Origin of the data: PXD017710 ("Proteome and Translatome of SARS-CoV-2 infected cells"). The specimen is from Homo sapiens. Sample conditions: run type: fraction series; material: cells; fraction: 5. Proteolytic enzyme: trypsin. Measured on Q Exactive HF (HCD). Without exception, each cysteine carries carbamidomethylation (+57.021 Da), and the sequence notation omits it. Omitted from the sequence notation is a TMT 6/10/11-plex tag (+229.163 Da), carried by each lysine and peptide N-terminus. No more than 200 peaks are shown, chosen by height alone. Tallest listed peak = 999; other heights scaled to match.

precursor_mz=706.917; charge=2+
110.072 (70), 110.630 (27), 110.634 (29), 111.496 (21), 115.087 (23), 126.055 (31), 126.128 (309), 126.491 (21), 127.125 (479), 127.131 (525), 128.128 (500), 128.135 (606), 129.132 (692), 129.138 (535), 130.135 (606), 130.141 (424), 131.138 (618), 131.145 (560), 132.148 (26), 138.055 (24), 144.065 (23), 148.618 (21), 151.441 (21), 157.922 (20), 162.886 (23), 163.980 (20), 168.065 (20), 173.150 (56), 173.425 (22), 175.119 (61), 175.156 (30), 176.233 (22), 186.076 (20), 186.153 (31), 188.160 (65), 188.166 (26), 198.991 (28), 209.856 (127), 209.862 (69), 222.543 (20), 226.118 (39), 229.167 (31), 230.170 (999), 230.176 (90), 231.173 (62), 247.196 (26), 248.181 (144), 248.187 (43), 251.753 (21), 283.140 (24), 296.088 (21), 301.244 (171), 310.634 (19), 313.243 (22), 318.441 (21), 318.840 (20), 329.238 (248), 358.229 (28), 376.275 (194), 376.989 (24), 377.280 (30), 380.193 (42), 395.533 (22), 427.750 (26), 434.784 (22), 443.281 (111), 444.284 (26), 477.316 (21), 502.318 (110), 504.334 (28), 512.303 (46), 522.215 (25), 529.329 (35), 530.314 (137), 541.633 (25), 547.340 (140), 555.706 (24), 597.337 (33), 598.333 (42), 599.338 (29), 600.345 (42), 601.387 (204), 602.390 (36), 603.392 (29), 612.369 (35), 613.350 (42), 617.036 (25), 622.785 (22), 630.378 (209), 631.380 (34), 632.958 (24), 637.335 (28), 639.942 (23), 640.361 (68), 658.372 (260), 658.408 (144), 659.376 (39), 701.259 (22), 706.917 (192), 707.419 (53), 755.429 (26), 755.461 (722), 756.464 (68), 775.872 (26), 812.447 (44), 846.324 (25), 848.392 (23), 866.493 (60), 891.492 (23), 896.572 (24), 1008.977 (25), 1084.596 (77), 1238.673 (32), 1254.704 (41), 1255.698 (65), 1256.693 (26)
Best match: VNSQPGPQK
P(correct): 0.99
Lower-ranked matches: none
Chemical formula: C56[13C]8H107N15[15N]2O18 | Calculated mass: 1411.8189 Da | Share of listed intensity explained: 81% | Bond coverage: 8 of 8 | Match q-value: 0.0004 | Protein match: Ubiquitin-associated and SH3 domain-containing protein B (UBASH3B, Q8TF42) | Protein positions: 375-383 | Residues the ladder does not order: none
Ions assigned:
376.28	y1
504.33	y2
601.39	y3
658.41	y4
755.46	y5
1084.60	y8
329.24	b1
443.28	b2
530.31	b3
658.37	b4
755.43	b5
812.45	b6
866.49	y6-NH3
512.30	b3-H2O
640.36	b4-H2O
891.49	b7-H2O
301.24	a1
502.32	a3
630.38	a4
706.92	precursor++
226.12	internal QP
283.14	internal QPG
380.19	internal QPGP
230.17	intact tag
126.13	tag reporter
127.13	tag reporter
127.13	tag reporter
128.13	tag reporter
128.14	tag reporter
129.13	tag reporter
129.14	tag reporter
130.14	tag reporter
130.14	tag reporter
131.14	tag reporter
131.15	tag reporter
132.15	tag reporter iso1
231.17	intact tag iso1
377.28	y1 iso1
444.28	b2 iso1
602.39	y3 iso1
603.39	y3 iso2
631.38	a4 iso1
659.38	b4 iso1
707.42	precursor++ iso1
756.46	y5 iso1